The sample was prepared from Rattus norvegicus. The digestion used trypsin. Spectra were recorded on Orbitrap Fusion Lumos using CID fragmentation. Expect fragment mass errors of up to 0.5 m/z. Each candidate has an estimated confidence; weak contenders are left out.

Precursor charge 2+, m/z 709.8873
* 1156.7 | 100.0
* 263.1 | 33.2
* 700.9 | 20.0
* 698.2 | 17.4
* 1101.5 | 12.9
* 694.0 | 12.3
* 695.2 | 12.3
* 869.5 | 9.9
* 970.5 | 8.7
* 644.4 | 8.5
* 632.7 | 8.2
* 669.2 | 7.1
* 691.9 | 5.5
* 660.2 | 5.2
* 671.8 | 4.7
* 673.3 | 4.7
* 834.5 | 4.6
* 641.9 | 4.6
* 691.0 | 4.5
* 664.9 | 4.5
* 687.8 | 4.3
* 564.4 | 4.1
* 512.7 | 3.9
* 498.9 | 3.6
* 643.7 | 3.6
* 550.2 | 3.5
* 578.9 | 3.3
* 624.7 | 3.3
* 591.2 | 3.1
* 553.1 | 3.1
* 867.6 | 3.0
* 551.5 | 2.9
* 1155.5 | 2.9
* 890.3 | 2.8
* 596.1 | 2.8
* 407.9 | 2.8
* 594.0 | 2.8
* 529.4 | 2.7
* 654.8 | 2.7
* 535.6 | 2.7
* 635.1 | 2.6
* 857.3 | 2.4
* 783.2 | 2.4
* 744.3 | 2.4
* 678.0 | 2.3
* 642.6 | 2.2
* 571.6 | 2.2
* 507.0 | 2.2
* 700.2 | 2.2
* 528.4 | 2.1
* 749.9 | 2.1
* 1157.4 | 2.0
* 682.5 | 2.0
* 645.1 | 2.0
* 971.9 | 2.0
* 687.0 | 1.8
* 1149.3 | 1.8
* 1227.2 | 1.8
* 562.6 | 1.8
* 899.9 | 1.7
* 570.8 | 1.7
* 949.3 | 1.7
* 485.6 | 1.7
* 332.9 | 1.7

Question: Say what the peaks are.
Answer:
- y2, 263.1
- b3, 529.4
- y5, 550.2
- precursor-H2O²⁺, 700.9
- b6, 869.5
- b7, 970.5
- b9, 1156.7

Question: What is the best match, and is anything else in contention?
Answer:
1. [TMT6plex]-LGEINITGEPF [0.95]

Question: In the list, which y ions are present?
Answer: y2 and y5.

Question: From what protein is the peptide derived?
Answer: DNA replication licensing factor MCM4 (Mcm4, A6JSR9), residues 196 to 206; the same sequence is also encoded elsewhere (other genes: 1).

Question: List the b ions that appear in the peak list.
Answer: b3, b6, b7 and b9.

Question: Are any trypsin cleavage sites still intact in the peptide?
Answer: It has none.